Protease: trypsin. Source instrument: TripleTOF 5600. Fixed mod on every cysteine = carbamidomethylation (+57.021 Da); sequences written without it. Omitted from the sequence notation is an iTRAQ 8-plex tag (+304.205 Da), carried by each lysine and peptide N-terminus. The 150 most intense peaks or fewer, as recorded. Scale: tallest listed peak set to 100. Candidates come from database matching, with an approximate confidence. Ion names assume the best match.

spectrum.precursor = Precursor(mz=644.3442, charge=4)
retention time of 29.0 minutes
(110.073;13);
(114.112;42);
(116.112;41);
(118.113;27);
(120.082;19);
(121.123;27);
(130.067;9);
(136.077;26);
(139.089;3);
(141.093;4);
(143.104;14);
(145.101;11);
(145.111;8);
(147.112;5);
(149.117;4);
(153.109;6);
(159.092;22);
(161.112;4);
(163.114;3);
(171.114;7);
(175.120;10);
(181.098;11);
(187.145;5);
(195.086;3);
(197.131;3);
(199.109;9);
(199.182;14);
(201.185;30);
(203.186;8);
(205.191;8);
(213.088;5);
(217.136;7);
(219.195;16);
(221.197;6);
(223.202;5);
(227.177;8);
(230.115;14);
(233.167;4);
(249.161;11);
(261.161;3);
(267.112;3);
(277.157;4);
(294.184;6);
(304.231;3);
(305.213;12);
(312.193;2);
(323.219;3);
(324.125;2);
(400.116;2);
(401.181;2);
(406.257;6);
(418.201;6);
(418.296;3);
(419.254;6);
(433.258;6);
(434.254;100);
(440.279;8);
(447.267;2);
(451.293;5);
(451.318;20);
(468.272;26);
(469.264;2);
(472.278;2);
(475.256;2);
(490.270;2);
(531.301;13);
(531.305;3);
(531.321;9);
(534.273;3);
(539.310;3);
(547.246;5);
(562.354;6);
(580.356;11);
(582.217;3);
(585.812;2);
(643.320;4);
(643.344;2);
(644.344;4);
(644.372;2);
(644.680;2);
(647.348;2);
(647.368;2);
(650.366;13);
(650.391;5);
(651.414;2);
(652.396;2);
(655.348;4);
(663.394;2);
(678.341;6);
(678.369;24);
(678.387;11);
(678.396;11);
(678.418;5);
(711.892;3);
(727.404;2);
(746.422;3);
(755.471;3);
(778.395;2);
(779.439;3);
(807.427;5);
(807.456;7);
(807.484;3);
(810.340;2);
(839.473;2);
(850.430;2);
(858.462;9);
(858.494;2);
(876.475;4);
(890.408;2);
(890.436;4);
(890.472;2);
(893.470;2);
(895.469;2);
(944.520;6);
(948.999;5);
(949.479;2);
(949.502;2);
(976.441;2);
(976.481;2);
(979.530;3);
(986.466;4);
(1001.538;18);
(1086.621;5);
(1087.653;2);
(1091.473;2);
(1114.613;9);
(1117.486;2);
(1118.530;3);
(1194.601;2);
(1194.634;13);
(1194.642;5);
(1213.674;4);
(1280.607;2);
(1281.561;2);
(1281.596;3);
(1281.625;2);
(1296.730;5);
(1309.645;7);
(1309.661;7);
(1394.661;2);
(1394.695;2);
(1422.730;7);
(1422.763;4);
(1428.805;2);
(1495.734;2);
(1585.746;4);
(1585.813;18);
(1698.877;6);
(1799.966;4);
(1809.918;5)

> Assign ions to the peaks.
114.112 (reporter), 116.112 (reporter), 118.113 (reporter), 136.077 (Y immonium), 175.120 (y1), 305.213 (tag ion), 312.193 (internal-PTI), 401.181 (y3-NH3), 406.257 (a1), 418.201 (y3), 434.254 (b1), 475.256 (internal-PTIY), 490.270 (y5++), 531.305 (b2), 547.246 (y4), 644.344 (parent++++), 650.391 (a3), 655.348 (y8++), 678.369 (b3), 858.462 (b5-H2O), 876.475 (b5), 948.999 (y13++), 949.502 (y13++ 13C), 979.530 (y5), 1194.642 (y7), 1309.661 (y8), 1422.763 (y9), 1585.813 (y10), 1698.877 (y11), 1799.966 (y12)

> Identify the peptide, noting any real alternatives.
EPFPTIYIDSQKENER (prob. 0.99)

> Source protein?
Asparagine--tRNA ligase, cytoplasmic (NARS1, A0ABI7YM19), residues 77 to 92.